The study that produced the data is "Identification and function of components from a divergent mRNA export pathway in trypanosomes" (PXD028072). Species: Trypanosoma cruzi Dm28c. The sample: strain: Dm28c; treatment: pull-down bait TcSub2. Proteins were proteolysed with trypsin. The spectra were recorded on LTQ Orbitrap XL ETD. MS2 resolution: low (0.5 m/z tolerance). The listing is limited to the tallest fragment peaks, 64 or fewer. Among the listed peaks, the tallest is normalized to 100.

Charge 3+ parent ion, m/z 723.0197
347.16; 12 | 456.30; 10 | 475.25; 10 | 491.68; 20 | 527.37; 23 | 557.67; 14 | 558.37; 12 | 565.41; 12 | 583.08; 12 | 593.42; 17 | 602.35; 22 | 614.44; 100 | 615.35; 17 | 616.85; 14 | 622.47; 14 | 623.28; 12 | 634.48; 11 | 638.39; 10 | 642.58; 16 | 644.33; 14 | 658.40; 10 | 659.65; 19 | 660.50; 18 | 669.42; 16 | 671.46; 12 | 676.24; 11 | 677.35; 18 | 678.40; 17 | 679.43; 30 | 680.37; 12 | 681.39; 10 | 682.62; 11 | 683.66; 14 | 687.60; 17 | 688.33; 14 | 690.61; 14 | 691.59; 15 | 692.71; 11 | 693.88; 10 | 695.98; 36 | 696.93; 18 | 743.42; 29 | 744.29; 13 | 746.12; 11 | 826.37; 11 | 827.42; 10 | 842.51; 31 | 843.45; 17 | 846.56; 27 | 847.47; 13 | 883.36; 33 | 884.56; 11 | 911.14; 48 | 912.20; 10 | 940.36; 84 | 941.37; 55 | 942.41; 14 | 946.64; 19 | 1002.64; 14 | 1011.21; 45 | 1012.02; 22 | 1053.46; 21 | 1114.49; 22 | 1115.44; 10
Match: RGETEAVVSANIGGM(ox)GFQAEK
Confidence: confident, 99%
Elemental formula: C90H147N27O33S
Calculated monoisotopic mass: 2166.0375 Da
Cleavages seen: 12 of 20
Annotated peaks:
347.16	y3
475.25	y4
679.43	y6
826.37	y7
883.36	y8
940.36	y9
1053.46	y10
527.37	y10^2
644.33	b6
743.42	b7
842.51	b8
1114.49	b11
557.67	b11^2
614.44	b12^2
671.46	b14^2
911.14	b18^2
946.64	b19^2
1011.21	b20^2
680.37	y6 isotope
744.29	b7 isotope
843.45	b8 isotope
941.37	y9 isotope
1115.44	b11 isotope